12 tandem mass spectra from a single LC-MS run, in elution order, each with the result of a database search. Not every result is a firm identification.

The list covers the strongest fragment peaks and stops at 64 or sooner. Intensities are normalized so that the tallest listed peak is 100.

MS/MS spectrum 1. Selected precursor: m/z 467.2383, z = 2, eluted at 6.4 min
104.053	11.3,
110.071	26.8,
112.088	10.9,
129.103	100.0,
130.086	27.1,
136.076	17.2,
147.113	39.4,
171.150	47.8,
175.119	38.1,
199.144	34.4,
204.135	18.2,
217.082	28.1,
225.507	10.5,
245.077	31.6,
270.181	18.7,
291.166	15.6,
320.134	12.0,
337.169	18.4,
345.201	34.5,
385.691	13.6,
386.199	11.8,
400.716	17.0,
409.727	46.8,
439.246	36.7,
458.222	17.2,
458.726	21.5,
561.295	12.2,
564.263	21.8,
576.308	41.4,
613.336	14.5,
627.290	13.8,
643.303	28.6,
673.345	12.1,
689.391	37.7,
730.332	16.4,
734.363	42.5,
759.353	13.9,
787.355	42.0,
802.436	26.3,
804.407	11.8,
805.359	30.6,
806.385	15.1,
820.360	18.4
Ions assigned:
  147.113 y1
  204.135 y2
  291.166 y3
  576.308 y5
  689.391 y6
  345.201 y6(2+)
  409.727 y7(2+)
  245.077 b2
  643.303 b5
  730.332 b6
  787.355 b7
  129.103 y1-18
  130.086 y1-17
  400.716 y7-18(2+)
  217.082 a2
  458.222 parent-18(2+)
  458.726 parent-17(2+)
  112.088 immonium R-17
Peptide call: DEIRESGK, probability 99%
Chemical formula: C37H64N12O16 | Bonds covered: 6 of 7 | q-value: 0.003 | Organism: Acididesulfobacillus acetoxydans | Neutral mass: 932.462 Da | Termini: one end was not made by the enzyme

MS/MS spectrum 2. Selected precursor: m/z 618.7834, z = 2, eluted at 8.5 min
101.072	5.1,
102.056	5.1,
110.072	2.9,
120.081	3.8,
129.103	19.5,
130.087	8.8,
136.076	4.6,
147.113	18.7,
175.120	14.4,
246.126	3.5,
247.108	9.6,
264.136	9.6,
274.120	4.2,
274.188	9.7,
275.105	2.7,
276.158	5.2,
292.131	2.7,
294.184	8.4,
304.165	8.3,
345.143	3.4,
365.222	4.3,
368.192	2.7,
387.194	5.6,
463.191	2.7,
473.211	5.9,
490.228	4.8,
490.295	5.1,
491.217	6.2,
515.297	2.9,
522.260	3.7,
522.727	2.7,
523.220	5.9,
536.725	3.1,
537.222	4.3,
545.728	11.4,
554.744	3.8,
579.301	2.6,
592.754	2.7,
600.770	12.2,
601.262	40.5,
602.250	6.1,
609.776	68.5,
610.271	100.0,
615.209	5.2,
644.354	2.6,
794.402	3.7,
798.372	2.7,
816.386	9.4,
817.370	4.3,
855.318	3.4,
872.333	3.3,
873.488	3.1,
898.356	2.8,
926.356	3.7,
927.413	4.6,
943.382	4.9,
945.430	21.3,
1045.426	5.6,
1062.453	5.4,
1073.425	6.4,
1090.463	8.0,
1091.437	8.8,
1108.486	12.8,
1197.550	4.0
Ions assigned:
  147.113 y1
  294.184 y2
  365.222 y3
  794.402 y7
  945.430 y8
  473.211 y8(2+)
  1108.486 y9
  554.744 y9(2+)
  292.131 b2
  615.209 b5
  872.333 b7
  943.382 b8
  1090.463 b9
  545.728 b9(2+)
  129.103 y1-18
  130.087 y1-17
  927.413 y8-18
  274.120 b2-18
  275.105 b2-17
  855.318 b7-17
  926.356 b8-17
  463.191 b8-18(2+)
  1073.425 b9-17
  536.725 b9-18(2+)
  537.222 b9-17(2+)
  101.072 a1
  264.136 a2
  1062.453 a9
  609.776 parent-18(2+)
  610.271 parent-17(2+)
  102.056 immonium E
  120.081 immonium F
  136.076 immonium Y
Peptide call: QYEGDEKAFK and a sodium ion in place of a proton (+21.982 Da), position not fixed by the fragments, probability 90%
Organism: Acididesulfobacillus acetoxydans | Neutral mass: 1235.552 Da

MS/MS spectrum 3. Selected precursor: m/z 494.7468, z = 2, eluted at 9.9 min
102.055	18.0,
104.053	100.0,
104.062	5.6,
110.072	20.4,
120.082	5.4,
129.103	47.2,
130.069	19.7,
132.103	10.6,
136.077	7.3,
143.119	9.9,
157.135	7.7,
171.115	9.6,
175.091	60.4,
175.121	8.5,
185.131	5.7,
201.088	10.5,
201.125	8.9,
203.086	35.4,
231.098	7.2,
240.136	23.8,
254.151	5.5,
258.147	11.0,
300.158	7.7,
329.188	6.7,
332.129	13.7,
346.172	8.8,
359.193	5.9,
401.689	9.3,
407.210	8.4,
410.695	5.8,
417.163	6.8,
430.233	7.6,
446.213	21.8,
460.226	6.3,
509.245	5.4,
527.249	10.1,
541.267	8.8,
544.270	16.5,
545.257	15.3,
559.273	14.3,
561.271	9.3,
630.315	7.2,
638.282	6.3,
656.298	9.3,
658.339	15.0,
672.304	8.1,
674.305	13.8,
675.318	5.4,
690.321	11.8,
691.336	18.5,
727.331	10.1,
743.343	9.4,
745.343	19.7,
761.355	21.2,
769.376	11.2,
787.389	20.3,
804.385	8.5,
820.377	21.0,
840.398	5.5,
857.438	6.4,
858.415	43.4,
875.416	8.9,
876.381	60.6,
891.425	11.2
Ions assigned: no assignments
Peptide call: unassigned
Neutral mass: 987.479 Da

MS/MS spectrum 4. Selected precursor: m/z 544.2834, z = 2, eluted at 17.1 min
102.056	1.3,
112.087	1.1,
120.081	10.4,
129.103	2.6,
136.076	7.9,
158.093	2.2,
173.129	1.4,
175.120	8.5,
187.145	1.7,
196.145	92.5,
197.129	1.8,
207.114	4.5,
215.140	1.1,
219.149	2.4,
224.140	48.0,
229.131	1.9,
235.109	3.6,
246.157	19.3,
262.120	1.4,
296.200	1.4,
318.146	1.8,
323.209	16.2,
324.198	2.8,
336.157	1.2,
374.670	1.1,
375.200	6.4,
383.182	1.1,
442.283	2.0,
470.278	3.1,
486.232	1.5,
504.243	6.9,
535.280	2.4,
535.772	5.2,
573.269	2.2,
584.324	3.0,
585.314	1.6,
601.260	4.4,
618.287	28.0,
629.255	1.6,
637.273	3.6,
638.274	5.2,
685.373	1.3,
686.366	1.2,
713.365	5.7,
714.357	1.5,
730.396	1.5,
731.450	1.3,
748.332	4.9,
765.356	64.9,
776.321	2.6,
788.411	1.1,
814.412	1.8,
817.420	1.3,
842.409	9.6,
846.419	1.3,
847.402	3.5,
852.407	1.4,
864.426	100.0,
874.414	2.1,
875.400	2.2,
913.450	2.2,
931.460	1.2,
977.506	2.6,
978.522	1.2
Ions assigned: no assignments
Peptide call: none found
Neutral mass: 1086.552 Da

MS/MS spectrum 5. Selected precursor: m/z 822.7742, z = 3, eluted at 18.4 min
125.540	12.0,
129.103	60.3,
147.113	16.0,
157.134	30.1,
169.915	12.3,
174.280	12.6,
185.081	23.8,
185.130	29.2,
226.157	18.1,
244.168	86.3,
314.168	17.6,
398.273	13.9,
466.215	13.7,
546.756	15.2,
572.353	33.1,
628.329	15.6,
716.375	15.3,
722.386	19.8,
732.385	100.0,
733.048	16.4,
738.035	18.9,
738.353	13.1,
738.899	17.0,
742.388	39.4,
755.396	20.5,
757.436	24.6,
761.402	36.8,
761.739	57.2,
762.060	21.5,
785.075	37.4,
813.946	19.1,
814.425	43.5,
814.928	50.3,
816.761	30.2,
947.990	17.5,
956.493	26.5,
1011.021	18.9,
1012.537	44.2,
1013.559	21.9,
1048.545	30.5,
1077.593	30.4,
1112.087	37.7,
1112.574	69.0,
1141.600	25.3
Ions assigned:
  147.113 y1
  244.168 y2
  572.353 y5
  757.436 y14(2+)
  814.928 y15(2+)
  1012.537 y19(2+)
  1141.600 y21(2+)
  761.402 y21(3+)
  185.130 b2
  314.168 b3
  947.990 b18(2+)
  1112.087 b21(2+)
  129.103 y1-18
  226.157 y2-18
  157.134 a2
  816.761 parent-18(3+)
  761.739 y21(3+) iso1
Peptide call: LAEELN[-17.0265]GKDFGGRPLTVNEAKPK, probability 35% / something unlisted, probability 65%
Neutral mass: 2465.301 Da

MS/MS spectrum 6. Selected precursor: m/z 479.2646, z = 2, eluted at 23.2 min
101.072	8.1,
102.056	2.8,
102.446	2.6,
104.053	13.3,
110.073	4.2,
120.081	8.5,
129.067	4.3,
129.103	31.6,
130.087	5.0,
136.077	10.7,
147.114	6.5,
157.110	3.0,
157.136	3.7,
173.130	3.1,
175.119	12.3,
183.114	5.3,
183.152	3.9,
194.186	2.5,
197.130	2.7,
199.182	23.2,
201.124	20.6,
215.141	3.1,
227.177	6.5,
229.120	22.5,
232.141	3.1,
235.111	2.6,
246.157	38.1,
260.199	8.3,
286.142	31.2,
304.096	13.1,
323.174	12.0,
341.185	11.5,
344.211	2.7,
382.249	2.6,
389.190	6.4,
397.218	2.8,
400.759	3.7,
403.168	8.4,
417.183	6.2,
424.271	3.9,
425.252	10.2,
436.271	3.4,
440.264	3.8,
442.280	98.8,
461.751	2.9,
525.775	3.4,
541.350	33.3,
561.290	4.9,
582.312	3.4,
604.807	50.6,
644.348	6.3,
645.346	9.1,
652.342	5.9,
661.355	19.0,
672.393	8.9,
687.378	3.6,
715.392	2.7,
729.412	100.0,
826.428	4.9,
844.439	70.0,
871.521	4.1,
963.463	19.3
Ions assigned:
  175.119 y1
  232.141 y2
  442.280 y4
  541.350 y5
  672.393 y6
  729.412 y7
  844.439 y8
  229.120 b2
  286.142 b3
  417.183 b4
  157.110 y1-18
  424.271 y4-18
  425.252 y4-17
  826.428 y8-18
  201.124 a2
  389.190 a4
  197.130 internal-VP
  304.096 internal-DGM
  403.168 internal-DGMV
  104.053 immonium M
Peptide call: IDGMVPIGR, probability 99%
Chemical formula: C41H72N12O12S | Bonds covered: 7 of 8 | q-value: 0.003 | Organism: Acididesulfobacillus acetoxydans | Neutral mass: 956.515 Da | Termini: one end was not made by the enzyme

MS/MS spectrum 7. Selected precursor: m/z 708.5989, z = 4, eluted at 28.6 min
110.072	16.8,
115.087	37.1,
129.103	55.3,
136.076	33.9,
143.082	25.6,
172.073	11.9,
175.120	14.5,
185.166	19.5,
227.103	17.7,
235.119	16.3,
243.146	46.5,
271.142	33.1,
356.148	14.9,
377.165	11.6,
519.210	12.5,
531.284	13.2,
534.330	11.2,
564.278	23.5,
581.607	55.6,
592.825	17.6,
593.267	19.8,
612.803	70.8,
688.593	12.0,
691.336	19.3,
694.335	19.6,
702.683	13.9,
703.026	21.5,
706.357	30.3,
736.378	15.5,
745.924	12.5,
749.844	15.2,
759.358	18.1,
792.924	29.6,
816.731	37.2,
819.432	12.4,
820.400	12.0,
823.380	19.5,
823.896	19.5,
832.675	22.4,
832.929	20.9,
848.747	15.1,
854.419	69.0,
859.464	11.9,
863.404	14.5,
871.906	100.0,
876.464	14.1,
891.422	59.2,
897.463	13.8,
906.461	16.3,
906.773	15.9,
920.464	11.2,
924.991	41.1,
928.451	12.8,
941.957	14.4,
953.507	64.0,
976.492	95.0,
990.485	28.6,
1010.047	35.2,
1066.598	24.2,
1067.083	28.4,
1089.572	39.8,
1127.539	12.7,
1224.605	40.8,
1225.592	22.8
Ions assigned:
  175.120 y1
  691.336 y5
  891.422 y7
  990.485 y8
  1127.539 y9
  564.278 y9(2+)
  1224.605 y10
  612.803 y10(2+)
  694.335 y11(2+)
  823.380 y13(2+)
  871.906 y14(2+)
  581.607 y14(3+)
  928.451 y15(2+)
  816.731 y20(3+)
  854.419 y21(3+)
  906.461 y23(3+)
  172.073 b3
  271.142 b4
  976.492 b10
  1089.572 b11
  749.844 y12-18(2+)
  863.404 y14-17(2+)
  243.146 a4
  227.103 internal-PE
  235.119 internal-PH
  356.148 internal-PEE
  519.210 internal-PEEY
  110.072 immonium H
  136.076 immonium Y
Peptide call: GGGVIGRYTDLPEEYPHVAEFHTMR, probability 99%
Chemical formula: C126H187N35O38S | Bonds covered: 14 of 24 | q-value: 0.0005 | Organism: Acididesulfobacillus acetoxydans | Neutral mass: 2830.366 Da | Termini: one end was not made by the enzyme

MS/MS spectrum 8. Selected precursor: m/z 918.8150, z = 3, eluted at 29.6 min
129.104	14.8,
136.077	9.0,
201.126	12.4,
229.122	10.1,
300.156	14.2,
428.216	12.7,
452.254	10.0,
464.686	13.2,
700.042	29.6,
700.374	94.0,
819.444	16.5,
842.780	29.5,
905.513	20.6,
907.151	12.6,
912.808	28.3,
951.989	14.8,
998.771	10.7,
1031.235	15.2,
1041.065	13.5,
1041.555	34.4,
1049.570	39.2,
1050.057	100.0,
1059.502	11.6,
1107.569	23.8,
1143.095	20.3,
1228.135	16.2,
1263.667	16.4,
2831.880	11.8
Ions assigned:
  951.989 y16(2+)
  1050.057 y18(2+)
  1107.569 y19(2+)
  1143.095 y20(2+)
  1228.135 y22(2+)
  1263.667 y23(2+)
  842.780 y23(3+)
  229.122 b2
  300.156 b3
  1041.065 y18-18(2+)
  1041.555 y18-17(2+)
  452.254 b5-18
  201.126 a2
  912.808 parent-18(3+)
Peptide call: EVAGLADPVGEGEFWSR[+0.9840]PNGLRIQR, probability 30% / EVAGLADPVGEGEFWSRPN[+0.9840]GLRIQR, probability 25% / EVAGLADPVGEGEFWSRPNGLR[+0.9840]IQR, probability 20% / something unlisted, probability 25%
Too few site-determining ions to place the modification firmly.
Neutral mass: 2753.423 Da

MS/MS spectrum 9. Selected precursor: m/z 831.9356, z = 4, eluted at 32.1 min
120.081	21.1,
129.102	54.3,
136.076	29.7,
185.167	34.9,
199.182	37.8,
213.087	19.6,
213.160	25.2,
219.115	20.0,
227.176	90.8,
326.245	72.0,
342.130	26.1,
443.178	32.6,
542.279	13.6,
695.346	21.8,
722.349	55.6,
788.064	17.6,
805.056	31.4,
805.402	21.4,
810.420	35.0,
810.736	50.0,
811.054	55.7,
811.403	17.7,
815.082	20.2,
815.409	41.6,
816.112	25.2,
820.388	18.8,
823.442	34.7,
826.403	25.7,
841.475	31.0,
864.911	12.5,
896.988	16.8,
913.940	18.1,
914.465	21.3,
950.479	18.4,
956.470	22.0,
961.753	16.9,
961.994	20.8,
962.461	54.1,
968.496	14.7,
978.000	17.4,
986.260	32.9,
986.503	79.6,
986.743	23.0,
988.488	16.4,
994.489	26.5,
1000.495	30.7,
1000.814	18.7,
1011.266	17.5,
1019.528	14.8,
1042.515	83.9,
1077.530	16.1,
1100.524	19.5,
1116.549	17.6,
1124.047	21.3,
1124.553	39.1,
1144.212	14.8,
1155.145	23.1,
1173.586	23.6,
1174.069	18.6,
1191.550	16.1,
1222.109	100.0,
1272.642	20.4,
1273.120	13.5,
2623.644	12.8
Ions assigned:
  1042.515 y19(2+)
  695.346 y19(3+)
  1124.047 y20(2+)
  1173.586 y21(2+)
  1222.109 y22(2+)
  815.082 y22(3+)
  1272.642 y23(2+)
  962.461 y26(3+)
  227.176 b2
  326.245 b3
  956.470 y17-18(2+)
  199.182 a2
  342.130 internal-PDE
  443.178 internal-PDET
  120.081 immonium F
  136.076 immonium Y
  815.409 y22(3+) iso1
  1124.553 y20(2+) iso1
Peptide call: LLVLPDETPVYPGHGESTTIGRERSENPFL with an M+1 precursor, probability 90%
Chemical formula: C148H231N39O48 | Bonds covered: 8 of 29 | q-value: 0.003 | Organism: Acididesulfobacillus acetoxydans | Neutral mass: 3323.713 Da (M+1 peak)

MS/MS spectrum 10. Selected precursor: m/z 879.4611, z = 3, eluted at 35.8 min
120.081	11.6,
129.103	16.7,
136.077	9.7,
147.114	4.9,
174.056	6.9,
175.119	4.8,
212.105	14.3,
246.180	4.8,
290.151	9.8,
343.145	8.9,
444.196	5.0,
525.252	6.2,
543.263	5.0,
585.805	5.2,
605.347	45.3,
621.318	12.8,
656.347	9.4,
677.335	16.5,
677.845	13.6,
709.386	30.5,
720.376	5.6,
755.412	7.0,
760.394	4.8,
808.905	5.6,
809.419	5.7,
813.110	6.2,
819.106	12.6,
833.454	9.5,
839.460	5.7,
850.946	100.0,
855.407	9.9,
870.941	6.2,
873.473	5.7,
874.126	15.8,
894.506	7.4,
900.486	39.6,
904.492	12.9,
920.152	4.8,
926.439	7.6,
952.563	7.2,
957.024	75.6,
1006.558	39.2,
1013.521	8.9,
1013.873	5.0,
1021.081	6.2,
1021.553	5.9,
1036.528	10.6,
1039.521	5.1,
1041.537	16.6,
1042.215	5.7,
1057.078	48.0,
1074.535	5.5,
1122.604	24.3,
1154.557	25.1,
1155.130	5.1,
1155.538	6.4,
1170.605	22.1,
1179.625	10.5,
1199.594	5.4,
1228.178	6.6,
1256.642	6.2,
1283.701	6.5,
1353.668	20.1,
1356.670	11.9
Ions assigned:
  147.114 y1
  246.180 y2
  873.473 y8
  1036.528 y9
  1199.594 y10
  1353.668 y12
  677.335 y12(2+)
  1013.521 y17(2+)
  839.460 b8
  952.563 b9
  1170.605 b10
  585.805 b10(2+)
  1283.701 b11
  129.103 y1-18
  136.077 immonium Y
Peptide call: IKGTNPDLIW[+31.9898]LPGYYNDDGLIVK, probability 40% / something unlisted, probability 60%
Neutral mass: 2635.361 Da

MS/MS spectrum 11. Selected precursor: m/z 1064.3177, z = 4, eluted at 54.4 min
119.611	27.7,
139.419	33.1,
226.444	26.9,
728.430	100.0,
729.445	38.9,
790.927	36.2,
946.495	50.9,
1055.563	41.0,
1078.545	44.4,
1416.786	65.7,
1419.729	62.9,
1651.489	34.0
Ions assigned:
  728.430 y6
  1416.786 y12
  790.927 b13(2+)
  946.495 b16(2+)
  1419.729 b25(2+)
Peptide call: RRPEPKPN[+0.9840]SEQFIPVDMVITAVGQM[+15.9949]PDLSYLPLTLER, probability 20% / RRPEPKPN[+0.9840]SEQFIPVDM[+15.9949]VITAVGQMPDLSYLPLTLER, probability 20% / RRPEPKPNSEQ[+0.9840]FIPVDM[+15.9949]VITAVGQMPDLSYLPLTLER, probability 10% / something unlisted, probability 50%
Too few site-determining ions to place the modification firmly.
Neutral mass: 4253.242 Da

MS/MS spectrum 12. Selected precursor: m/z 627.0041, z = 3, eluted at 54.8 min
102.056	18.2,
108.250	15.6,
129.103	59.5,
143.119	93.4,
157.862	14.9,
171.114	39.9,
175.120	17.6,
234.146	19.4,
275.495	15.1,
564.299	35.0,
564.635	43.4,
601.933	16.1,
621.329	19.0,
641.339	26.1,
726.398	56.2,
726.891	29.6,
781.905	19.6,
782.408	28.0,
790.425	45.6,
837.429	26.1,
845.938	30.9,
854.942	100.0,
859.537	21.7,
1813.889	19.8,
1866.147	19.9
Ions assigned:
  234.146 y2
  859.537 y8
  641.339 y12(2+)
  726.398 y14(2+)
  790.425 y15(2+)
  854.942 y16(2+)
  171.114 b2
  129.103 y1-18
  781.905 y15-17(2+)
  845.938 y16-18(2+)
  143.119 a2
  621.329 parent-17(3+)
  102.056 immonium E
  782.408 y15-17(2+) iso1
Peptide call: GIEQAVDAVVAELKAISK + a calcium ion in place of two protons (+37.947 Da) (site open), probability 40% / something unlisted, probability 60%
Neutral mass: 1877.990 Da

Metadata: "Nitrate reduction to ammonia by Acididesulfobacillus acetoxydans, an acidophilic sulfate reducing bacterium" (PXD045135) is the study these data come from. Biological source: Acididesulfobacillus acetoxydans. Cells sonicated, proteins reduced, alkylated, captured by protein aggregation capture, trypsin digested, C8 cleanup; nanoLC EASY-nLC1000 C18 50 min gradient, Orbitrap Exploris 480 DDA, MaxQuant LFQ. Sample details: strain: DSM 29876; material: cells; medium: anoxic basal medium with glycerol and yeast extract; time: mid-exponential phase; treatment: sulfate as electron acceptor (20 mM sulfate). The proteins had been digested by trypsin. Data were collected with HCD fragmentation on Orbitrap Exploris 480.